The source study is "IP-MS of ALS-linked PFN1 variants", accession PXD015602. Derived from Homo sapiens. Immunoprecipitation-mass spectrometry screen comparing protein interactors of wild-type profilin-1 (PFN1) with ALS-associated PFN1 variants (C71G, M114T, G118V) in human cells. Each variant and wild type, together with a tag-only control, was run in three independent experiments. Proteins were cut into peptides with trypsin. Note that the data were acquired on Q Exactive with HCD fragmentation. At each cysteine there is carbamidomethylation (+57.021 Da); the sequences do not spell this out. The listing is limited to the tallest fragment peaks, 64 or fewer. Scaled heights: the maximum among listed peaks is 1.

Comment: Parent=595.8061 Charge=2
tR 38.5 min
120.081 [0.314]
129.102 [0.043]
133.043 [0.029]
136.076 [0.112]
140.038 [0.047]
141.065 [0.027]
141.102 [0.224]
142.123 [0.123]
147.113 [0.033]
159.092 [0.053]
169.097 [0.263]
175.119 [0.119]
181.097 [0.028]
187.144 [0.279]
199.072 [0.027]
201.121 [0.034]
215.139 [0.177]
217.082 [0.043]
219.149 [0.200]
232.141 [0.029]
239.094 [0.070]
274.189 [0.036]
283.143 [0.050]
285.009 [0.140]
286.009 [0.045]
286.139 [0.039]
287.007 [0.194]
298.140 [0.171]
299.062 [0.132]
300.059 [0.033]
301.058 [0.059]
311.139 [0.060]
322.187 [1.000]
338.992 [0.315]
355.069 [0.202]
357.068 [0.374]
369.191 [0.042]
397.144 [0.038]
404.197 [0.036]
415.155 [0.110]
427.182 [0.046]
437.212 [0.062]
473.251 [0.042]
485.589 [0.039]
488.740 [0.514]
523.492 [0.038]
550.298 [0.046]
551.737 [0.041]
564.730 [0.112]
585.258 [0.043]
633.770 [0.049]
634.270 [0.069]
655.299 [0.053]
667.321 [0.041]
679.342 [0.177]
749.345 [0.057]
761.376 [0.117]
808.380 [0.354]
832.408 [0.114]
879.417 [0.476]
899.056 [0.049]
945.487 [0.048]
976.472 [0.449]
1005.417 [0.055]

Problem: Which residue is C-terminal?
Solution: R = arginine.

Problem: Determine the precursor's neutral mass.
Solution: It is 1189.598 Da, since (m/z − 1.00728) × 2 gives that value.

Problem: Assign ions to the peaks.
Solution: 120.081 -> imm(F); 141.102 -> int. PA-CO; 169.097 -> int. PA; 175.119 -> y1; 187.144 -> a2; 215.139 -> b2; 298.140 -> int. PAE; 322.187 -> y2; 427.182 -> int. PAEE; 437.212 -> y3; 488.740 -> y8++; 550.298 -> y4; 679.342 -> y5; 808.380 -> y6; 879.417 -> y7; 976.472 -> y8

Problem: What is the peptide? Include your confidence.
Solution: ITPAEELDFR, 99%

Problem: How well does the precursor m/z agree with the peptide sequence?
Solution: Error -0.2 ppm vs. calculated m/z 595.8062.